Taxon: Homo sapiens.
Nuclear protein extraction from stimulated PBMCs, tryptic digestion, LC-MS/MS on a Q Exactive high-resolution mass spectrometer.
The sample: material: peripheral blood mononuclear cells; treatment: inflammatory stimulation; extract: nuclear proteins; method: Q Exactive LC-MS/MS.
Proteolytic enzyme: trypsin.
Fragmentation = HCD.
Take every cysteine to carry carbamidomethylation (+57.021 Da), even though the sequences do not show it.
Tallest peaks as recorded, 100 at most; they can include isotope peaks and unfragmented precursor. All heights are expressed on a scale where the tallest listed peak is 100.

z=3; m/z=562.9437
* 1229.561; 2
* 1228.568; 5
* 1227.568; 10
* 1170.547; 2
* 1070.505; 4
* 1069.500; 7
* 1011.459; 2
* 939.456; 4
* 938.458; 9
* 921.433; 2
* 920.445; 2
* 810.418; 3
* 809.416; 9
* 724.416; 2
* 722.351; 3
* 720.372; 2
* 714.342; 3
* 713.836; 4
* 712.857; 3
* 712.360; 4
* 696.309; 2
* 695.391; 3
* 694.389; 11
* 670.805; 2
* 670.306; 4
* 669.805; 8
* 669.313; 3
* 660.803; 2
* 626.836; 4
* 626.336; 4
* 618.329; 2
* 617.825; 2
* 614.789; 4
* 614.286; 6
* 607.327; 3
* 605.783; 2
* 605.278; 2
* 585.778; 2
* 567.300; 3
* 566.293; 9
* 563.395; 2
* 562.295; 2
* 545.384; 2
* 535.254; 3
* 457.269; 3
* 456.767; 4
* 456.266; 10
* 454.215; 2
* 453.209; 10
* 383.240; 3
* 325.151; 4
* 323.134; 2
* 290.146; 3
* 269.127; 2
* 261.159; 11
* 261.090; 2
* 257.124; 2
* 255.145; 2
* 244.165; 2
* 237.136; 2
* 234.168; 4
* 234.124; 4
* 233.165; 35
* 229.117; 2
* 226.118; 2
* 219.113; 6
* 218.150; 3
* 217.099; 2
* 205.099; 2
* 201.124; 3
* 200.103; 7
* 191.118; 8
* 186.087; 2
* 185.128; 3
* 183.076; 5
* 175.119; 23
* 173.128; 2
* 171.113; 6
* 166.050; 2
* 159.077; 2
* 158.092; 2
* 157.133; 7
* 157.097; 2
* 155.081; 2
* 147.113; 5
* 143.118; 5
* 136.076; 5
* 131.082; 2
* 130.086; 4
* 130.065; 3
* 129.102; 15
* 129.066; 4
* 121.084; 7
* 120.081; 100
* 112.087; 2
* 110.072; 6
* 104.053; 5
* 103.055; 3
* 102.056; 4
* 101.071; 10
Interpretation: FLAQGTMEDKIYDR
Confidence: 0.99
Not ruled out: n/a
Formula: C74H115N19O24S; Calculated mass: 1685.8083 Da; Explained intensity: 69%; Cleavages seen: 11 of 13; Protein match: Transcriptional regulator ATRX (ATRX, P46100); Order not shown by the fragments: F1-L2, A3-Q4
Ion assignments: 101.071: imm(Q), 102.056: imm(E), 104.053: imm(M), 112.087: imm(R-17), 120.081: imm(F), 121.084: imm(F) M+1, 131.082: int(GT-28), 136.076: imm(Y), 157.133: int(LA-28), 158.092: y1-17, 159.077: int(GT), 175.119: y1, 185.128: int(LA), 186.087: int(QG), 200.103: int(AQ), 233.165: a2, 234.168: a2 M+1, 257.124: int(AQG), 261.090: int(ME), 261.159: b2, 290.146: y2, 453.209: y3, 454.215: y3 M+1, 535.254: y8(2+), 566.293: y4, 567.300: y4 M+1, 585.778: y9(2+), 605.278: y10-18(2+), 605.783: y10-18(2+) M+1, 614.286: y10(2+), 614.789: y10(2+) M+1, 669.313: y11-18(2+), 669.805: y11-17(2+), 670.306: y11-17(2+) M+1, 670.805: y11-17(2+) M+2, 694.389: y5, 695.391: y5 M+1, 713.836: y12(2+), 714.342: y12(2+) M+1, 809.416: y6, 810.418: y6 M+1, 920.445: y7-18, 921.433: y7-17, 938.458: y7, 939.456: y7 M+1, 1069.500: y8, 1070.505: y8 M+1, 1170.547: y9, 1227.568: y10, 1228.568: y10 M+1, 1229.561: y10 M+2